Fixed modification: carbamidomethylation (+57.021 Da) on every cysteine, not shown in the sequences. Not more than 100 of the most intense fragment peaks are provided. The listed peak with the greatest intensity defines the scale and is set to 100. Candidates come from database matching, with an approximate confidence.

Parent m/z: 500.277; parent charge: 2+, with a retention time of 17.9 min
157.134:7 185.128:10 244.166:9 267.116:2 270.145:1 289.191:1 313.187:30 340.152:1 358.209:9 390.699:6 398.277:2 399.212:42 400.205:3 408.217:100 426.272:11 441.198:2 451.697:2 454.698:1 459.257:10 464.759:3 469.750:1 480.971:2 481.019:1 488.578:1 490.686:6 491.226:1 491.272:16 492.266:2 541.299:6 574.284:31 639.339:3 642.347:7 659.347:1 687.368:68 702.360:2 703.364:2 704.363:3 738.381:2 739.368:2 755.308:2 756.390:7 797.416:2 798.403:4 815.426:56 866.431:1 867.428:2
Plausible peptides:
1. AIQIDTNPK 0.99
Mods: none | Molecular formula: C43H74N12O15 | Bonds covered: 7 of 8 | Observed mass: 998.539 Da
Ions assigned: {"y2": 244.166, "y3": 358.209, "y4": 459.257, "y5": 574.284, "y6": 687.368, "y7": 815.426, "y7++": 408.217, "y8++": 464.759, "b2": 185.128, "b3": 313.187, "b4": 426.272, "b5": 541.299, "b6": 642.347, "b7": 756.390, "y7-H2O": 797.416, "y7-NH3": 798.403, "y7-H2O++": 399.212, "b7-H2O": 738.381, "b7-NH3": 739.368, "a2": 157.134, "a4": 398.277, "prec-H2O++": 491.272}

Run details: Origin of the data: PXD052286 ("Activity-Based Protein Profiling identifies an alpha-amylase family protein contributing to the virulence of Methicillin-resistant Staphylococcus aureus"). Sample organism: Staphylococcus aureus. Experimental condition: strain: USA300 JE2; material: cells; medium: tryptic soy agar with 100 mM MgCl2; time: 24 h growth; extract: streptavidin enrichment of probe-labelled proteins. For digestion, trypsin was used. For these measurements the instrument was LTQ Orbitrap and fragmentation was done by CID.